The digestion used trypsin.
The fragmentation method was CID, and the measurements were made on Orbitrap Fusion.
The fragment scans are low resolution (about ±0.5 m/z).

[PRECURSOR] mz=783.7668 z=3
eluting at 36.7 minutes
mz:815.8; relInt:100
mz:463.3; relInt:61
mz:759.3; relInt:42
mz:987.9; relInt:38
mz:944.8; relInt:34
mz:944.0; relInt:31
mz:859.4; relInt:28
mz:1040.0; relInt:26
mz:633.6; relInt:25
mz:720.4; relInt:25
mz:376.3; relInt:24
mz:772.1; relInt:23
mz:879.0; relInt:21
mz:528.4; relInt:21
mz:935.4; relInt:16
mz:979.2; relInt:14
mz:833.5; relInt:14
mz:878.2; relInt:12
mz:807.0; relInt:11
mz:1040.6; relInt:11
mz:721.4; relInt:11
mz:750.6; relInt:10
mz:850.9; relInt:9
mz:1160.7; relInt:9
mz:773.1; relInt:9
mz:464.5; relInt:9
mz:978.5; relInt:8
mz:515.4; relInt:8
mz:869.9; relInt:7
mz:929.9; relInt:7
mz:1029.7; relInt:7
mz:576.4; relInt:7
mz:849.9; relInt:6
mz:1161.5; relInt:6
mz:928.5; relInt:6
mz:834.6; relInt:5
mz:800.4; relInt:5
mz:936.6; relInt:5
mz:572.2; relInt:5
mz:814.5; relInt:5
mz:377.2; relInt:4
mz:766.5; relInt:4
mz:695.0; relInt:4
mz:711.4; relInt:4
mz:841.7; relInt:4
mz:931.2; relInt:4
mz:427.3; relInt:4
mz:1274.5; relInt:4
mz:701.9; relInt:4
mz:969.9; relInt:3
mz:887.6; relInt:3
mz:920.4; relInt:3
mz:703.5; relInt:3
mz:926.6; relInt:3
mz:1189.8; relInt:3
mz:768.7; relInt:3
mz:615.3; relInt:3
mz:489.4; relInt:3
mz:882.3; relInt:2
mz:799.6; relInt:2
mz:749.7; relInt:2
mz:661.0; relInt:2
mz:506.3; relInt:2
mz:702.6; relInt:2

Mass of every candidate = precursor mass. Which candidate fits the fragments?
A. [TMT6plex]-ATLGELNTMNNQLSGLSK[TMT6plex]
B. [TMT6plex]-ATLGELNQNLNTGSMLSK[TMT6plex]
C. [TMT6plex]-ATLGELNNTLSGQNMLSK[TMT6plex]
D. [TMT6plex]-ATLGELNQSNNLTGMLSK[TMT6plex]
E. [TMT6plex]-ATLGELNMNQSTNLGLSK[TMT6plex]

Option A.

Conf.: near certain
What each peak is: 376.3 y_1, 377.2 y_1 M+1, 463.3 y_2, 464.5 y_2 M+1, 515.4 b_3, 576.4 y_3, 661.0 y_10++, 695.0 b_11++, 711.4 y_11++, 720.4 y_5, 721.4 y_5 M+1, 759.3 b_12++, 814.5 b_6, 815.8 b_13++, 833.5 y_6, 834.6 y_6 M+1, 849.9 b_14-H2O++, 859.4 b_14++, 887.6 b_15++, 928.5 b_7, 944.0 b_16++, 978.5 b_17-H2O++, 987.9 b_17++, 1029.7 b_8, 1160.7 b_9, 1161.5 b_9 M+1, 1189.8 y_9